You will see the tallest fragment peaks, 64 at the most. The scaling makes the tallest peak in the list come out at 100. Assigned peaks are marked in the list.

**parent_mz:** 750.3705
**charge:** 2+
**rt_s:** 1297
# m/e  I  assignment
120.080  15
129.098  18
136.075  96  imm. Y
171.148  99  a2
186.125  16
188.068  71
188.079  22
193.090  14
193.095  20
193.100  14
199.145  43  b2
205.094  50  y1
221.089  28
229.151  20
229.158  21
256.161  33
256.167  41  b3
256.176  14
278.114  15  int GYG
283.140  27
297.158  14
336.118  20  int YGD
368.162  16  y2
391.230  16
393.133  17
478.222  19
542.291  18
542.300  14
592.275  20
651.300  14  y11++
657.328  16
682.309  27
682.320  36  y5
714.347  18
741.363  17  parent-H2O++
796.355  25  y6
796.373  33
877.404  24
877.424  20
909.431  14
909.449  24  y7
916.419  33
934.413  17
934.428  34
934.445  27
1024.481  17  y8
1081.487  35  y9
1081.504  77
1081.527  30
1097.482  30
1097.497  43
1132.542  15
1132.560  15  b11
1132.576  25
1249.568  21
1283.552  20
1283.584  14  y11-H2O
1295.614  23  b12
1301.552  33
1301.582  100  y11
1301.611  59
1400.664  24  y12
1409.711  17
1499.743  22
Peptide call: VVGYGDLNGKEYW - 99%
Modified residues: none; Monoisotopic mass: 1498.7092 Da; Precursor error: +11.5 ppm; Explained intensity: 40%; Backbone bonds with an ion: 10 of 12; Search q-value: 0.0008; Protein: Cathepsin S (CTSS, P25774); Location: 282-294; Species: Homo sapiens; Neutral mass: 1498.726 Da; Order not shown by the fragments: G9-E11

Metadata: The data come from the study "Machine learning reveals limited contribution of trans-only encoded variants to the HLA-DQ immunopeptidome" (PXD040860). The sample comes from Homo sapiens. The analysis was done without digesting the sample with a protease. Acquisition was done on TripleTOF 5600.